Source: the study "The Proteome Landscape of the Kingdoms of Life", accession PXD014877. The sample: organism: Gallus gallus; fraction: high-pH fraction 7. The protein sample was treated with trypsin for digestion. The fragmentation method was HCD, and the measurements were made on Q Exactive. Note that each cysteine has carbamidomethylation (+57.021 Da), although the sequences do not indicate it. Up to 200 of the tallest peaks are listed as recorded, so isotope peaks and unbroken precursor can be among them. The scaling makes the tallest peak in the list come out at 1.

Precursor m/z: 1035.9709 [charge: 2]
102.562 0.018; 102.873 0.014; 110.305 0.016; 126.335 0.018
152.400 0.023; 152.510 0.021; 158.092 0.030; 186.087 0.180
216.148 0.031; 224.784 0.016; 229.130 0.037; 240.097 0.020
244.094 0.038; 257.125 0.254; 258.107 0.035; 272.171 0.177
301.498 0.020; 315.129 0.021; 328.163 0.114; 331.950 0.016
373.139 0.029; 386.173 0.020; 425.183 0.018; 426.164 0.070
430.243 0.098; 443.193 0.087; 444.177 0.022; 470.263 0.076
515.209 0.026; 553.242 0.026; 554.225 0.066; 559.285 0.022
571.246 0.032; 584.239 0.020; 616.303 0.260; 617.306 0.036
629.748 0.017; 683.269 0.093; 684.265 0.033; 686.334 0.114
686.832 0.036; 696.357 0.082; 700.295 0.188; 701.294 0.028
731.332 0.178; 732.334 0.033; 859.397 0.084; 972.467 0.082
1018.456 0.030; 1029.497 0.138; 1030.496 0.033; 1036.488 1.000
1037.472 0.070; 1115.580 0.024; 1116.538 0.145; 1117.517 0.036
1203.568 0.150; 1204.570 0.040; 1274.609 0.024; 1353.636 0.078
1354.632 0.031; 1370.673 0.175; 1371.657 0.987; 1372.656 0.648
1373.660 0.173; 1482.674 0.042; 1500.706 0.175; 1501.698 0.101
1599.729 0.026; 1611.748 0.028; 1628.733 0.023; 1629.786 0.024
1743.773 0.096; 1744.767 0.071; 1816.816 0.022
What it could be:
1) NAAADQEPASSGLQN(deam)GEGTPR: high, 99%
Modified residues: deamidation on N15
Chemical formula: C82H131N27O36
Theoretical neutral mass: 2069.9250 Da
Precursor error: +1.1 ppm
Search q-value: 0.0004
Protein: Bromodomain and WD repeat-containing protein 1 (BRWD1, A0A8V0YI94)
Organism: Gallus gallus
Annotated peaks: 158.092 is a2, 186.087 is b2, 229.130 is a3, 240.097 is b3-NH3, 244.094 is DQ internal, 257.125 is b3, 258.107 is QE internal, 272.171 is y2, 315.129 is ADQ internal, 328.163 is b4, 373.139 is DQE internal, 425.183 is b5-H2O, 426.164 is b5-NH3, 430.243 is y4, 443.193 is b5, 444.177 is ADQE internal, 553.242 is b6-H2O, 554.225 is b6-NH3, 559.285 is y5, 571.246 is b6, 616.303 is y6, 617.306 is y6 M+1, 683.269 is b7-NH3, 686.334 is y14^2, 686.832 is y14^2 M+1, 700.295 is b7, 701.294 is b7 M+1, 731.332 is y7, 732.334 is y7 M+1, 859.397 is y8, 972.467 is y9, 1029.497 is y10, 1030.496 is y10 M+1, 1116.538 is y11, 1203.568 is y12, 1204.570 is y12 M+1, 1274.609 is y13, 1353.636 is y14-H2O, 1354.632 is y14-H2O M+1, 1371.657 is y14, 1372.656 is y14 M+1, 1373.660 is y14 M+2, 1482.674 is y15-H2O, 1500.706 is y15, 1501.698 is y15 M+1, 1611.748 is y16-NH3, 1628.733 is y16, 1743.773 is y17, 1744.767 is y17 M+1